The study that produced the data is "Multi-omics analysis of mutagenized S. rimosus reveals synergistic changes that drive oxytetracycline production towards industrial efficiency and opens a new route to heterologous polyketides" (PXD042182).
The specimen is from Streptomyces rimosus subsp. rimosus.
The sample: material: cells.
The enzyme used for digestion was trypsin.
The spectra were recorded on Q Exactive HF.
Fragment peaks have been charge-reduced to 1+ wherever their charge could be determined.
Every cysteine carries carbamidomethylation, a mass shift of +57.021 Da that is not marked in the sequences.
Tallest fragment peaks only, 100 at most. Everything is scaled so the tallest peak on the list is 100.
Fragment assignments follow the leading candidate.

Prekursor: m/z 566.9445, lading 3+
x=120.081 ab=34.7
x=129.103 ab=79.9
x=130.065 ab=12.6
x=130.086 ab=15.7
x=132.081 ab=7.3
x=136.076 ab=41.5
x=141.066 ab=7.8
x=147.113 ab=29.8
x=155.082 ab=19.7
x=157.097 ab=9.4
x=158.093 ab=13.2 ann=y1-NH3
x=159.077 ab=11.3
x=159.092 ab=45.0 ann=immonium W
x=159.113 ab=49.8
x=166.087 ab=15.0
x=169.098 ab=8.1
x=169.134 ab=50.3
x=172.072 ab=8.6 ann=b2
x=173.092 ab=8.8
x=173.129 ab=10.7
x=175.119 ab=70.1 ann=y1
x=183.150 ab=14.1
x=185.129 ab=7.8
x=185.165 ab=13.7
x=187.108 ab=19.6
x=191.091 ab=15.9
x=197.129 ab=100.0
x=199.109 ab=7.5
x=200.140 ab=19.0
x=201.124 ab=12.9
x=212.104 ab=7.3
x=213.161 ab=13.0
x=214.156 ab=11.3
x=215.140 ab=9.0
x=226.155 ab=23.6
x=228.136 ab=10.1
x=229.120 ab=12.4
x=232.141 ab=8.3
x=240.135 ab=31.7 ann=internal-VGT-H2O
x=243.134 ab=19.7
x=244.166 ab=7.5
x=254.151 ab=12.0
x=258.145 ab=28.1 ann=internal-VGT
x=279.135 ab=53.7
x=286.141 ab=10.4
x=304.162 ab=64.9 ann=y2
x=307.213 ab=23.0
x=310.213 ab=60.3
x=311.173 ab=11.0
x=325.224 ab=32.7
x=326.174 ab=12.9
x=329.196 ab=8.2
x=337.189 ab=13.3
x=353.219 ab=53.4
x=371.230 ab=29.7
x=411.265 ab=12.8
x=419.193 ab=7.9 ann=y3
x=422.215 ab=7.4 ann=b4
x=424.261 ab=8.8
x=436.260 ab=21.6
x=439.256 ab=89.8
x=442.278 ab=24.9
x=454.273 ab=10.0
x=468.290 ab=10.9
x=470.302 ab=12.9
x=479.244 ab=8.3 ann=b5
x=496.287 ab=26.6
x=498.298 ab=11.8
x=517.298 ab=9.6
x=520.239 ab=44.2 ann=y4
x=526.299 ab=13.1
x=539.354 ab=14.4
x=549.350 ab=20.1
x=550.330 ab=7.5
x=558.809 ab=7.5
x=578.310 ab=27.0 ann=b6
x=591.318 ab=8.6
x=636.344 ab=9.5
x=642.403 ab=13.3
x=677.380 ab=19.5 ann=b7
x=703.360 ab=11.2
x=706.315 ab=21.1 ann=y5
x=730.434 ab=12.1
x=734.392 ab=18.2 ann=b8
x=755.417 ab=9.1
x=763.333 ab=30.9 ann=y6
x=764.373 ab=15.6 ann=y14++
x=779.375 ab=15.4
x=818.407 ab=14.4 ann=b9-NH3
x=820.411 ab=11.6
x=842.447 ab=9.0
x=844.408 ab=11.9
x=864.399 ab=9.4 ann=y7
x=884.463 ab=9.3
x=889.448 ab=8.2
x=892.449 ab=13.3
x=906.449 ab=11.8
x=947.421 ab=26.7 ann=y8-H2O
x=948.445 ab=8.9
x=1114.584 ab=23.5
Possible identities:
1) NGIHGVVGTTGWTDER 0.99
Formula: C72H111N23O25
Precursor error: -0.3 ppm
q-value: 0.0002